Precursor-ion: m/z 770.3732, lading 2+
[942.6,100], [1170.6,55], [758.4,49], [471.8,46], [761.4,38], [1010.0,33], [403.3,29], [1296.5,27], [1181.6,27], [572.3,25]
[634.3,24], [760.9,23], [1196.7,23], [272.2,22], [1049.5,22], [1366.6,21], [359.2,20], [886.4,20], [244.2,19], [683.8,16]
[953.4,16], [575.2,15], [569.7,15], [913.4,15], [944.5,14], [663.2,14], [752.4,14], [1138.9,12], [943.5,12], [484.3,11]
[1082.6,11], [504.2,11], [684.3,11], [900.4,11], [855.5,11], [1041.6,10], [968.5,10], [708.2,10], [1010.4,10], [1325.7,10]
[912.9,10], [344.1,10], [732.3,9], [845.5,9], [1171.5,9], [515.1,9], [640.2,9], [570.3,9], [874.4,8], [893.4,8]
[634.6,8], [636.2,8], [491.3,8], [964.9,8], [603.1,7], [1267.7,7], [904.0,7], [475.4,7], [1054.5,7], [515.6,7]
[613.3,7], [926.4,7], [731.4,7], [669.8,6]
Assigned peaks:
244.2	y2+
359.2	y3+
572.3	y6+
758.4	y7+
886.4	y8+
1049.5	y9+
1196.7	y10+
1325.7	y11+
344.1	b3+
491.3	b4+
968.5	b7+
1082.6	b9+
1181.6	b10+
1296.5	b11+
636.2	b5-H2O+
1054.5	a9+
761.4	precursor-H2O++
Top candidate: TLEFYQWGGVDPK, very strong, 99%
Mods: none
Elemental formula: C73H102N16O21
Calculated mass: 1538.7405 Da
Mass error: -5.6 ppm
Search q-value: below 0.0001
Source protein: Heme oxygenase (AB1Y20_020810, A0AB34JZ87)
Protein positions: 201-213
Taxon: Prymnesium parvum
Observed mass: 1538.732 Da
Residues whose order the peaks leave open: T1-L2, P12-K13

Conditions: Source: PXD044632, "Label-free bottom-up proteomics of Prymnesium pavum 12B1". The specimen is from Prymnesium parvum. Sample details: strain: 12B1; material: lyophilized cell pellet; extract: tryptic peptides (urea/SDS lysate). The proteins underwent trypsin digestion. Instrument used: Orbitrap Fusion. Fragmentation used: CID. Fragment masses are of low resolution, good to about 0.5 m/z.